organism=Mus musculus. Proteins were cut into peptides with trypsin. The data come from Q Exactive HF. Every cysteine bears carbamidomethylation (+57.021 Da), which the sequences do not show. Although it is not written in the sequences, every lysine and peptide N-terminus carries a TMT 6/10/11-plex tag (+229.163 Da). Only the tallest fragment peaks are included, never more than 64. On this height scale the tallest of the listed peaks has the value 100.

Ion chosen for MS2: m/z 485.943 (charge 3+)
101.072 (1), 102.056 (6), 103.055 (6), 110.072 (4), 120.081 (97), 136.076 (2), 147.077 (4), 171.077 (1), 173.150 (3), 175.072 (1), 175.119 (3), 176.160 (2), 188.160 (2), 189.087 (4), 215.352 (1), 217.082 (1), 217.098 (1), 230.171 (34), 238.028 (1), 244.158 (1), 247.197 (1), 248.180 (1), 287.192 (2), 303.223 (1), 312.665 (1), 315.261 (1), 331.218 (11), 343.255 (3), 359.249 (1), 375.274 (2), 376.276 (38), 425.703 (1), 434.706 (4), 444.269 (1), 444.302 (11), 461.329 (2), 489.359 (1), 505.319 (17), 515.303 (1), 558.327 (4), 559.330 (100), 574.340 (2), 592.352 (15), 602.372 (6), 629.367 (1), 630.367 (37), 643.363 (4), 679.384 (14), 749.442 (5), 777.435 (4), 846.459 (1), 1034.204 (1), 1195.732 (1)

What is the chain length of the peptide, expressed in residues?
9 residues long.

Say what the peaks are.
376.276 y1 +K, 505.319 y2 +E, 592.352 y3 +S, 679.384 y4 +S, 331.218 b1 +T, 444.302 b2 +L, 559.330 b3 +D, 630.367 b4 +A, 777.435 b5 +F, 359.249 y1-17, 244.158 y2-18(2+), 574.340 y3-18, 846.459 b6-18, 303.223 a1, 602.372 a4, 749.442 a5, 147.077 int(SS-28), 175.072 int(SS), 189.087 int(SE-28), 217.082 int(SE), 102.056 Imm-E, 120.081 Imm-F, 230.171 tag ion

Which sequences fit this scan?
TLDAFSSEK
Match probability: 0.99

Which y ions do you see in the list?
y1, y2, y3 and y4.

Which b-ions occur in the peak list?
b1, b2, b3, b4 and b5.